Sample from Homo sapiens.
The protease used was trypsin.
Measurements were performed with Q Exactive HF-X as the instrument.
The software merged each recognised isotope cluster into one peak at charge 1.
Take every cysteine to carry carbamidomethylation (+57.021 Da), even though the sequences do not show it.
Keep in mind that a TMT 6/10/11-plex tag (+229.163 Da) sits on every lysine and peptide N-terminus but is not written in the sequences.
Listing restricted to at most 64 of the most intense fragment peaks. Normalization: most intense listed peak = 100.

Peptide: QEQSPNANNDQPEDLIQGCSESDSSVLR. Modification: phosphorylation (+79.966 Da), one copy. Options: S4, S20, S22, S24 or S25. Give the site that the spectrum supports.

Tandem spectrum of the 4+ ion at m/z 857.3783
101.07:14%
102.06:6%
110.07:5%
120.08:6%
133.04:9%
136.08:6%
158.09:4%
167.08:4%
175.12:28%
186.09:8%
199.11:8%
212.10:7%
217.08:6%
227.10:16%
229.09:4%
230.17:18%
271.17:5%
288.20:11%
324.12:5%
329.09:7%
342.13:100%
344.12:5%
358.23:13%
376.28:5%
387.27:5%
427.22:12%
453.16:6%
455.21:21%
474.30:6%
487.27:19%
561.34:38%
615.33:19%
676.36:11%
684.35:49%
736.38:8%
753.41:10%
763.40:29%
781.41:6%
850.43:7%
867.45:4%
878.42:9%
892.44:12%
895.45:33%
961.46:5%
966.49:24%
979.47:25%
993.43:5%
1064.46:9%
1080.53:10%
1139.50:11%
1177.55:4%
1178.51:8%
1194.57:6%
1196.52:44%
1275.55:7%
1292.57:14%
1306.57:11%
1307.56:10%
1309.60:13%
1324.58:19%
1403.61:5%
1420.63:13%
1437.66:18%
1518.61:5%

Fits S4, not S20: y9 at 979.47, y11 at 1196.52 and y12 at 1324.58. S4 accounts for y7 at 763.40, y9 at 979.47 and y11 at 1196.52, which S22 cannot do. The ion evidence from y5 at 561.34, y7 at 763.40 and y11 at 1196.52 matches a modified S4 and not a modification on S24. Result: site S4, QEQS(ph)PNANNDQPEDLIQGCSESDSSVLR.

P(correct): 0.99
Peak assignments: 342.13 [internal-PED] | 684.35 [b4-H3PO4] | 1196.52 [y11] | 561.34 [y5] | 895.45 [b6-H3PO4] | 763.40 [y7] | 175.12 [y1] | 979.47 [y9] | 966.49 [b7-H3PO4] | 455.21 [internal-PEDL] | 615.33 [b3] | 1324.58 [y12] | 487.27 [b2] | 230.17 [tag ion] | 1437.66 [y13] | 227.10 [internal-PE] | 101.07 [Imm-Q] | 358.23 [b1] | 1420.63 [y13-NH3] | 1309.60 [b10-H3PO4] | 892.44 [y8] | 288.20 [y2] | 1139.50 [y10] | 676.36 [y6] | 1306.57 [y12-H2O] | 1307.56 [y12-NH3] | 1080.53 [b8-H3PO4] | 1064.46 [b7] | 133.04 [Imm-C(cam)] | 199.11 [internal-PE-CO] | 186.09 [internal-NA] | 1178.51 [b8] | 212.10 [internal-PN] | 474.30 [y4] | 781.41 [b5-H3PO4] | 102.06 [Imm-E] | 217.08 [internal-SE] | 1194.57 [b9-H3PO4] | 271.17 [y2-NH3] | 961.46 [y9-H2O] | 387.27 [y3] | 324.12 [internal-PED-H2O] | 993.43 [b6] | 1518.61 [b11-NH3] | 344.12 [internal-NND] | 229.09 [internal-NN] | 158.09 [y1-NH3]